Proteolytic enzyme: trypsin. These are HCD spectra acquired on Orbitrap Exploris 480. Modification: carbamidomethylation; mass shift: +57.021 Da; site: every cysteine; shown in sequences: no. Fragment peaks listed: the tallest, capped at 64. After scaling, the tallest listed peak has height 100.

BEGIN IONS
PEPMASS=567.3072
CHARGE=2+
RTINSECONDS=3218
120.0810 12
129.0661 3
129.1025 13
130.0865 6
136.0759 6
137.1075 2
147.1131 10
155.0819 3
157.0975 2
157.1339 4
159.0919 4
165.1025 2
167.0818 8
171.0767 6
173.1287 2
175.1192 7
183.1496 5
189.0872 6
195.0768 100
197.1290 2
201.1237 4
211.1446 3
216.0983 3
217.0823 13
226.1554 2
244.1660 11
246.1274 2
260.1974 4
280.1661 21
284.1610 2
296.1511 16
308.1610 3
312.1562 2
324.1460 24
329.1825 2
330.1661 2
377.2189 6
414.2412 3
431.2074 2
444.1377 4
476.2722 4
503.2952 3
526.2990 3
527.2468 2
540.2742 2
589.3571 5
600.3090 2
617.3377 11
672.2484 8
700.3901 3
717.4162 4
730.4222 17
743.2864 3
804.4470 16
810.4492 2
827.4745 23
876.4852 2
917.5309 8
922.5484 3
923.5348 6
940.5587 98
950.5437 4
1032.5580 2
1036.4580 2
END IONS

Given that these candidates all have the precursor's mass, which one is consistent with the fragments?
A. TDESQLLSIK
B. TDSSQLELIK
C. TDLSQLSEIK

Answer: C

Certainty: very high
Peak annotations:
y1: 147.1131
y2: 260.1974
y4: 476.2722
y5: 589.3571
y6: 717.4162
y7: 804.4470
y8: 917.5309
y9: 1032.5580
b2: 217.0823
b3: 330.1661
y1-H2O: 129.1025
y1-NH3: 130.0865
y6-NH3: 700.3901
b3-H2O: 312.1562
b5-H2O: 527.2468
a2: 189.0872